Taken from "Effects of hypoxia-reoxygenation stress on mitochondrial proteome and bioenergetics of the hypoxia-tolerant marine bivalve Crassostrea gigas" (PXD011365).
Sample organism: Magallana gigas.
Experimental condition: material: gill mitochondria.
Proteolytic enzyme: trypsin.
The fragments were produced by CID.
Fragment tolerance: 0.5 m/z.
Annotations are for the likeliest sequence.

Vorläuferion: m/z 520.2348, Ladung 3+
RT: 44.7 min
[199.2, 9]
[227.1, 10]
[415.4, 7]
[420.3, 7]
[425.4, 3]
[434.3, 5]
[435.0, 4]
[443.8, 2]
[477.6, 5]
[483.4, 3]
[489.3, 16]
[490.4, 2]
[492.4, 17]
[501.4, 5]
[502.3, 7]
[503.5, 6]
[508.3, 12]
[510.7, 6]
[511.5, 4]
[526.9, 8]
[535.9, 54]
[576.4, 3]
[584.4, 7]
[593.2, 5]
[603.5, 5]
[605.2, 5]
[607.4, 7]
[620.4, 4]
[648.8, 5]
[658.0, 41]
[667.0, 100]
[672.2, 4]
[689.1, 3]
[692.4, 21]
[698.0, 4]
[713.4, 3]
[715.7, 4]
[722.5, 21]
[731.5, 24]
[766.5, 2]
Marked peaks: 199.2 a2, 227.1 b2, 415.4 y7^2+, 434.3 b8^2+, 443.8 y8^2+, 489.3 b4, 490.4 b4 isotope, 492.4 y9^2+, 526.9 y10-H2O^2+, 535.9 y10^2+, 593.2 y11^2+, 605.2 y5, 658.0 y12-H2O^2+, 667.0 y12^2+, 692.4 y6, 722.5 y13-H2O^2+, 731.5 y13^2+
Candidates, best first: {"PEFDSPGHSQSWGK": "confident"}
Molecular formula: C69H95N19O23; Theoretical neutral mass: 1557.6848 Da; Precursor mass error: -1.4 ppm; Share of listed intensity explained: 75%; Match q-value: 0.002; Precursor neutral mass: 1557.683 Da; Termini: one end was not made by the enzyme